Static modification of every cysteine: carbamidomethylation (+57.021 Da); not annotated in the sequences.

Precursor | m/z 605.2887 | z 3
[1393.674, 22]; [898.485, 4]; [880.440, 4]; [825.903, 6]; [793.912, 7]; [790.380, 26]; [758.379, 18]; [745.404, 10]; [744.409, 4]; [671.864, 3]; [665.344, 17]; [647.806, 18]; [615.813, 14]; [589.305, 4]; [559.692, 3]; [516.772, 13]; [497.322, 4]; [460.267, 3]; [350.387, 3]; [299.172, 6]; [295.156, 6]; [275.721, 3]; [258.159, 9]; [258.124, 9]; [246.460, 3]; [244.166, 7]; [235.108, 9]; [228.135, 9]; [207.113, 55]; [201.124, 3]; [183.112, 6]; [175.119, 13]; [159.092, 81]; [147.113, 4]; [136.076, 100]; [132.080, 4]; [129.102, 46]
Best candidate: YAWVM(ox)DSIKDERER
P(correct): 0.99
Close rivals: nothing close
Mods: oxidation on M5; Monoisotopic mass: 1812.8465 Da; Precursor error: -1.2 ppm; Bonds covered: 8 of 13; Neutral mass: 1812.844 Da
Identified fragments: immonium Y at 136.08 | immonium W at 159.09 | y1 at 175.12 | int. SI-18 at 183.11 | int. SI at 201.12 | a2 at 207.11 | b2 at 235.11 | int. AW at 258.12 | y4^2+ at 295.16 | y3 at 460.27 | y8^2+ at 516.77 | y4 at 589.31 | y10^2+ at 647.81 | y12-64^2+ at 758.38 | y12^2+ at 790.38 | y13^2+ at 825.90 | y11 at 1393.67

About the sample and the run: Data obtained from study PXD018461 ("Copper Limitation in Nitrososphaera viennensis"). Species of origin: Nitrososphaera viennensis EN76. Protease for the digest: trypsin. Instrument | Q Exactive Plus. Peaks come from MaxQuant's processed lists, in which most multiply charged fragments are given as 1+.